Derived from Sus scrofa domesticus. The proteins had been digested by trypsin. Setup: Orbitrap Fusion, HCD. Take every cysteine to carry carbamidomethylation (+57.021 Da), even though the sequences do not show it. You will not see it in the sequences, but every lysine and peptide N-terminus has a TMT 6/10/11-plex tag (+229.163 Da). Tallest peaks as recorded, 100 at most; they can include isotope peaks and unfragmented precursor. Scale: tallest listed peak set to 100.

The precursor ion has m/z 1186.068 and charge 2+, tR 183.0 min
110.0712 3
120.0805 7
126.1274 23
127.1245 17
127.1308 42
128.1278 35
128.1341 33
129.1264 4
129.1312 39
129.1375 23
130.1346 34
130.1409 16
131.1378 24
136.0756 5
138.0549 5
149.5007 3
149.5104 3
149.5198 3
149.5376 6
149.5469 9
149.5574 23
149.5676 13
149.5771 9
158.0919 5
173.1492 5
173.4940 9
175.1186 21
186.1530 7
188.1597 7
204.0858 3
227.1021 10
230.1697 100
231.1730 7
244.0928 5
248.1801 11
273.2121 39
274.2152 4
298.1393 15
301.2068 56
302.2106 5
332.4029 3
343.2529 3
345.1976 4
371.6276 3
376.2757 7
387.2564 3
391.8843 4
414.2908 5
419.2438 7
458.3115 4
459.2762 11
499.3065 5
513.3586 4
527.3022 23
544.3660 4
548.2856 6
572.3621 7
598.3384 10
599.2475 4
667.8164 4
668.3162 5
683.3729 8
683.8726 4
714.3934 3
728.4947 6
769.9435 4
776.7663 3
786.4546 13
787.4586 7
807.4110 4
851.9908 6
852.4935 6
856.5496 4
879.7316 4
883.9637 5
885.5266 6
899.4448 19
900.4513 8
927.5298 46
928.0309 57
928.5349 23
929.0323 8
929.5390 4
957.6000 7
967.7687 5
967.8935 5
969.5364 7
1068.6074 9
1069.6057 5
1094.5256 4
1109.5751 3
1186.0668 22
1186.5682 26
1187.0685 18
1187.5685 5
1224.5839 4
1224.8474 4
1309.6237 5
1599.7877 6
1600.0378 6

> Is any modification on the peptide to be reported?
No, none to report.

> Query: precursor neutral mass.
Taking the proton mass 1.00728 off the m/z and then multiplying by 2 gives 2370.121 Da.

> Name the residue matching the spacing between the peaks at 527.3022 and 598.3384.
With a residue mass of 71.0371, alanine (A) matches the gap of 71.0362.

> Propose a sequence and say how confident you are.
#1 APEAWDYSQGFVNEEMIR: 0.99

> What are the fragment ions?
175.1186: y1, 419.2438: y3, 548.2856: y4, 1094.5256: y9, 1309.6237: y11, 301.2068: b1, 527.3022: b3, 598.3384: b4, 899.4448: b6, 158.0919: y1-NH3, 273.2121: a1, 499.3065: a3, 1186.0668: prec^2+, 298.1393: internal PEA, 599.2475: internal PEAWD, 120.0805: Imm-F, 136.0756: Imm-Y, 230.1697: whole tag, 126.1274: reporter, 127.1245: reporter, 127.1308: reporter, 128.1278: reporter, 128.1341: reporter, 129.1264: reporter, 129.1312: reporter, 129.1375: reporter, 130.1346: reporter, 130.1409: reporter, 131.1378: reporter, 231.1730: whole tag iso1, 274.2152: a1 iso1, 302.2106: b1 iso1, 900.4513: b6 iso1, 1186.5682: prec^2+ iso1, 1187.0685: prec^2+ iso2, 1187.5685: prec^2+ iso3

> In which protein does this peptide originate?
NADH-cytochrome b5 reductase 3 (CYB5R3, P83686), residues 213 to 230; the same sequence is also encoded elsewhere (other genes: 3).

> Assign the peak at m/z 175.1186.
For m/z 175.1186, the assignment is y1: the last residue (R), charge 1+.

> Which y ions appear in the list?
y1, y3, y4, y9 and y11.